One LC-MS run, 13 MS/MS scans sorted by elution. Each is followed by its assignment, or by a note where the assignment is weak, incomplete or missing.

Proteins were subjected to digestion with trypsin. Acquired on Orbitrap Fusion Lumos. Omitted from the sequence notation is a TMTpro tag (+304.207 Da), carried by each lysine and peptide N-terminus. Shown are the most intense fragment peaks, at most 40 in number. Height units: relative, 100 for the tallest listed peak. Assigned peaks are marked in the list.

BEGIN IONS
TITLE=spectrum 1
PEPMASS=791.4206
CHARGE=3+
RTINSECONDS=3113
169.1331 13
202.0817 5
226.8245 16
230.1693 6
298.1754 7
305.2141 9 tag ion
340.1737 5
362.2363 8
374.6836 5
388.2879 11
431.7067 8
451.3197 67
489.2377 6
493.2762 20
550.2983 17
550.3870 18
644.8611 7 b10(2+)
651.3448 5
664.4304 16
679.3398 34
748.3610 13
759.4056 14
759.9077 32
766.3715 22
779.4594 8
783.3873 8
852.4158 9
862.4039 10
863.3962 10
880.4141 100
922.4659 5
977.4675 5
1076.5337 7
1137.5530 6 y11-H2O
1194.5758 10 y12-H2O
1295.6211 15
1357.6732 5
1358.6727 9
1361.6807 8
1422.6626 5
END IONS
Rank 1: RIEAVTGEGAIATVHADSDR
Probability correct: 60%
Runners-up: another sequence or form 40%

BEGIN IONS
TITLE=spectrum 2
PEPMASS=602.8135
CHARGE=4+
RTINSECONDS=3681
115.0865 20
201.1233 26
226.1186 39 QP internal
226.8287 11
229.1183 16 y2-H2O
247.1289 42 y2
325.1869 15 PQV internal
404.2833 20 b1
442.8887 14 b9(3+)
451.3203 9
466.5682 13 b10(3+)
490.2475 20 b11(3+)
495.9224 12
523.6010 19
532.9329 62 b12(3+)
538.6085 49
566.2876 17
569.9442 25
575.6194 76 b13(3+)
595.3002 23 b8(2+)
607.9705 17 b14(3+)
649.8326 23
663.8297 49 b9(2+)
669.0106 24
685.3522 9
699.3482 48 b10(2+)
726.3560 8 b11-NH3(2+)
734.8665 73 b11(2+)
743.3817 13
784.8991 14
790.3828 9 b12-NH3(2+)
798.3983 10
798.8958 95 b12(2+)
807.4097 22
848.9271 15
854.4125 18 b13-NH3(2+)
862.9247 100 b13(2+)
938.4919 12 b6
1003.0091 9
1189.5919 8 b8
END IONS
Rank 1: VYAGNEHNHAAQQPQVLDI
Probability correct: 99%
PTMs: only the fixed ones

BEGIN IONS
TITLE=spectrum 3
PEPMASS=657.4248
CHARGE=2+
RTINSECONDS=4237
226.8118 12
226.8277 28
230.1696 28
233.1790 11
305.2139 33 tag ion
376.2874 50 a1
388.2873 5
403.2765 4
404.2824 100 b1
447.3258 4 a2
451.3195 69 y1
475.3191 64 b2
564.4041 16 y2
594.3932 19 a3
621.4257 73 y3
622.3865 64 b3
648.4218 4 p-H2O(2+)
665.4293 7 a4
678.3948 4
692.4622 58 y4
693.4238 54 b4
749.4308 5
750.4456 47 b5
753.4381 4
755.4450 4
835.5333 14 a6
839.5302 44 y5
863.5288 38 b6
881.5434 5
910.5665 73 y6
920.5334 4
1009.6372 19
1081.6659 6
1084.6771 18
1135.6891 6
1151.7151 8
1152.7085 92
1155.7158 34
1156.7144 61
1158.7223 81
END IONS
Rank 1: VAFAGLK
Probability correct: 99%
PTMs: only the fixed ones

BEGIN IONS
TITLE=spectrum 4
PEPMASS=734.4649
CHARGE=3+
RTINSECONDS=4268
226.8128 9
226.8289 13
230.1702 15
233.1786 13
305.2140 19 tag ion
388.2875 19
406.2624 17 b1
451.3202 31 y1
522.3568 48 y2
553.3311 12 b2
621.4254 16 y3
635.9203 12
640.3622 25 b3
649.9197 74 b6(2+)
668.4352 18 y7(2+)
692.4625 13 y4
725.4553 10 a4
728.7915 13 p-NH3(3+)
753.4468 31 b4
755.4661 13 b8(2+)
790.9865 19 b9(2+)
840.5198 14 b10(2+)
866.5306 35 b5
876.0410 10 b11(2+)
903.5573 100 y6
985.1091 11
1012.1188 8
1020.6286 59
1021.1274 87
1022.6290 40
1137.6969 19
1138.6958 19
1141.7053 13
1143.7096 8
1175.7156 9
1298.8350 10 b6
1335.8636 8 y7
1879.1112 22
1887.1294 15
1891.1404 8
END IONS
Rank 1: TFSIIKPNAVAK
Probability correct: 99%
PTMs: only the fixed ones

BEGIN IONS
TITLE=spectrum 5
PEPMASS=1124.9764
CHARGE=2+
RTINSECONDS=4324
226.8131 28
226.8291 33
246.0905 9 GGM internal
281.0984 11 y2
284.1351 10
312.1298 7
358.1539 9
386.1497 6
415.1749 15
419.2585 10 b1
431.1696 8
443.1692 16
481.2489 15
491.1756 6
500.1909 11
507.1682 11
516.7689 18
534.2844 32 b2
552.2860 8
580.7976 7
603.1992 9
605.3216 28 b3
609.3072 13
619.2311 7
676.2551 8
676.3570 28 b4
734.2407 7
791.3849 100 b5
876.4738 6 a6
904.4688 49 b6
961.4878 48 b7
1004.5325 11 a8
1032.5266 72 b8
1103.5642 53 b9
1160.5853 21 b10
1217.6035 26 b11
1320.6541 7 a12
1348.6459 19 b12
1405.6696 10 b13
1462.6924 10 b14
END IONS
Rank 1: NDAADLGAAGGMGGMGGM[+15.9949]GGMM
Probability correct: 50%
Runners-up: NDAADLGAAGGMGGM[+15.9949]GGMGGMM 40%; NDAADLGAAGGMGGMGGMGGM[+15.9949]M 5%
The fragments leave the site open.

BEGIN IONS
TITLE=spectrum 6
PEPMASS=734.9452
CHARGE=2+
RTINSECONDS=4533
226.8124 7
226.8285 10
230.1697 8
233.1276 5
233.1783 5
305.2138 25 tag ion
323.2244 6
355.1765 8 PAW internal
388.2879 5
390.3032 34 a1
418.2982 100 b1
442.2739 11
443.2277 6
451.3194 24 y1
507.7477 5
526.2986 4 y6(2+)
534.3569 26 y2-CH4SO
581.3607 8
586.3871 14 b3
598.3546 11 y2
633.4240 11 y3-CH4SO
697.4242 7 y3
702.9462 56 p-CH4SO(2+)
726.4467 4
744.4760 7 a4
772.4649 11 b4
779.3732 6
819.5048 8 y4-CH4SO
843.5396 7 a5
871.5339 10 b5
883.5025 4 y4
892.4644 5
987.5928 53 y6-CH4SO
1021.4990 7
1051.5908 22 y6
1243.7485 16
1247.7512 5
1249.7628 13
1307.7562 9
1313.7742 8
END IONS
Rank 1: LPAWVM[+15.9949]K
Probability correct: 99%
PTMs: oxidation on M6

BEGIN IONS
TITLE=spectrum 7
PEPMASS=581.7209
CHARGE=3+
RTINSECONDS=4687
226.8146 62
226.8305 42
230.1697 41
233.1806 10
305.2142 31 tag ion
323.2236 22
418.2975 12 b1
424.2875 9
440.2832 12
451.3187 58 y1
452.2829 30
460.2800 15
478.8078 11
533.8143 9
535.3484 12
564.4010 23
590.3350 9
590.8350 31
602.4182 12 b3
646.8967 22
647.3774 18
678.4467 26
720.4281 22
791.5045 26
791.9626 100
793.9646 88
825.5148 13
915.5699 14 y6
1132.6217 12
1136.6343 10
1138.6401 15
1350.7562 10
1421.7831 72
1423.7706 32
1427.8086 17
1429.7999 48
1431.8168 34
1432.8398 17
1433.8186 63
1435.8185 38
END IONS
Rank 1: LAILLGPGRPK
Probability correct: 90%
PTMs: only the fixed ones

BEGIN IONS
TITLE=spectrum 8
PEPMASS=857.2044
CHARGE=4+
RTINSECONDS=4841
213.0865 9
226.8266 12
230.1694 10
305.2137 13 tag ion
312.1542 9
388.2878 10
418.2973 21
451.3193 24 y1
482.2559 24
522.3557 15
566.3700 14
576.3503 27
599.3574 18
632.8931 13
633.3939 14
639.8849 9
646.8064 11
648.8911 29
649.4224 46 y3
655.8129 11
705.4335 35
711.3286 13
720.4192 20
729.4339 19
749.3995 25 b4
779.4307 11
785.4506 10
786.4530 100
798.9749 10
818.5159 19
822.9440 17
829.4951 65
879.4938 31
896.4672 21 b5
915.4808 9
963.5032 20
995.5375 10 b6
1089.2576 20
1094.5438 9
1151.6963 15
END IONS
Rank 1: ETVDFVDNYDGTEKIPDVMPTK
Probability correct: 60%
Runners-up: another sequence or form 40%

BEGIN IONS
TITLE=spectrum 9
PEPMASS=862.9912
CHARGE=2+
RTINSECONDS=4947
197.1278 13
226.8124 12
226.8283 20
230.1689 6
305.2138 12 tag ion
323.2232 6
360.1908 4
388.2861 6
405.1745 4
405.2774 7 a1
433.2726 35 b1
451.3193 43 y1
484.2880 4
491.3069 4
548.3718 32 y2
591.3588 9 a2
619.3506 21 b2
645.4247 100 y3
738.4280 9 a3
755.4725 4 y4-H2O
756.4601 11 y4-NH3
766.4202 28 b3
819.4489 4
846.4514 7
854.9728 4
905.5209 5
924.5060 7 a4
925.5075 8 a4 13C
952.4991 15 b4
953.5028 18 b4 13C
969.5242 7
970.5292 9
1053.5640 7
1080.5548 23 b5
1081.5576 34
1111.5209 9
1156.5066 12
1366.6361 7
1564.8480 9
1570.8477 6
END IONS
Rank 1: QWFWQPPK
Probability correct: 99%
PTMs: only the fixed ones

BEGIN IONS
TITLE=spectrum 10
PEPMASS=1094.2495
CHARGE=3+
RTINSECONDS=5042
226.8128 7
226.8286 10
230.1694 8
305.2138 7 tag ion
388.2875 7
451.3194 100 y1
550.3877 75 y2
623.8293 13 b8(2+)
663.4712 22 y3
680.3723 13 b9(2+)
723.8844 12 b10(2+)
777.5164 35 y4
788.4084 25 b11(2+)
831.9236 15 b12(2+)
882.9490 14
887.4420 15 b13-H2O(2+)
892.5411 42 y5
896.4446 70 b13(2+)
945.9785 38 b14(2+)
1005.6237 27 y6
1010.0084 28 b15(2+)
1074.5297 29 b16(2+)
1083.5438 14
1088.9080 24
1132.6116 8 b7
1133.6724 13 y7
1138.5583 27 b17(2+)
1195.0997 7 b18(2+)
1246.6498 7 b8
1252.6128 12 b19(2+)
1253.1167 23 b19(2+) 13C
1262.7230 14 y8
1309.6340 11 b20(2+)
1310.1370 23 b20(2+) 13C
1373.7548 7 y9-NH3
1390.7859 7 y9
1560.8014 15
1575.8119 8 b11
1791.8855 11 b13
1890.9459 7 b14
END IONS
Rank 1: TNREPVMNLSESEVQEQLDNLVK
Probability correct: 99%
PTMs: only the fixed ones

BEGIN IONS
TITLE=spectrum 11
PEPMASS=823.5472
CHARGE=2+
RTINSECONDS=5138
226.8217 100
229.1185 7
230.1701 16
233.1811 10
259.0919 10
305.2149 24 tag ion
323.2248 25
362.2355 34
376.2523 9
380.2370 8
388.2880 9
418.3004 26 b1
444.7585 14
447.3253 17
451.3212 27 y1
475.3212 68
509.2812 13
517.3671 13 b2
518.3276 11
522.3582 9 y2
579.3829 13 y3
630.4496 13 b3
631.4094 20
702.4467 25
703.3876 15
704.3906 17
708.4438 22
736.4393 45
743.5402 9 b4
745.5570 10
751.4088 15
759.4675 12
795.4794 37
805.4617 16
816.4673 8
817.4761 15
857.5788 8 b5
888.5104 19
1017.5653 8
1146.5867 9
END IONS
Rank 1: IVIINPLGAK
Probability correct: 99%
PTMs: only the fixed ones

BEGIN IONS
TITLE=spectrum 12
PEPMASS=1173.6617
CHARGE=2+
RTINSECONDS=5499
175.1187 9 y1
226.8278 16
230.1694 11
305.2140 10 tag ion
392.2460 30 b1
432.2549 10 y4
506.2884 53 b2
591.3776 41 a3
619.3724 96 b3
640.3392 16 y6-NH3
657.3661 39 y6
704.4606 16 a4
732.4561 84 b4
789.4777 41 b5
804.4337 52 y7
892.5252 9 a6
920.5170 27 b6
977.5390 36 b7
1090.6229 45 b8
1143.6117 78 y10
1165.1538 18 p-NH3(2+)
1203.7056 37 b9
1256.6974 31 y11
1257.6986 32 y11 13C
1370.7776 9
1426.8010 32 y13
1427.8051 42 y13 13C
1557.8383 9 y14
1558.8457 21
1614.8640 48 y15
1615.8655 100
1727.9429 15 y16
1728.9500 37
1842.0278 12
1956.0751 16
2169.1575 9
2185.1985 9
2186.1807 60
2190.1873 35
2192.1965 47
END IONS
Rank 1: SNLIGMGILPLEFPQGVTR
Probability correct: 99%
PTMs: only the fixed ones

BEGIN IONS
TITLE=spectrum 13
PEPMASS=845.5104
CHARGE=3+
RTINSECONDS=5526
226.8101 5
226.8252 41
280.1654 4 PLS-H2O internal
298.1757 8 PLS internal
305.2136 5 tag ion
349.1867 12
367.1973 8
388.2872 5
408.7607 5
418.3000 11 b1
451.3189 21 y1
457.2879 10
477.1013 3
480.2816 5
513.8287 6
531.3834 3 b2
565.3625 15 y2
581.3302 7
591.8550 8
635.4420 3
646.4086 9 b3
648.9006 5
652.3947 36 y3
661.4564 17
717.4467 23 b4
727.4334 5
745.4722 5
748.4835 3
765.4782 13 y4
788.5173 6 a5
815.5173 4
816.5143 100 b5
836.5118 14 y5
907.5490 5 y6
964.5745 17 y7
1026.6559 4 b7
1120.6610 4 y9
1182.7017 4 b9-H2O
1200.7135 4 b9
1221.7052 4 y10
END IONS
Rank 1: LLDAVPLSSLTGVGAALSNK
Probability correct: 90%
PTMs: only the fixed ones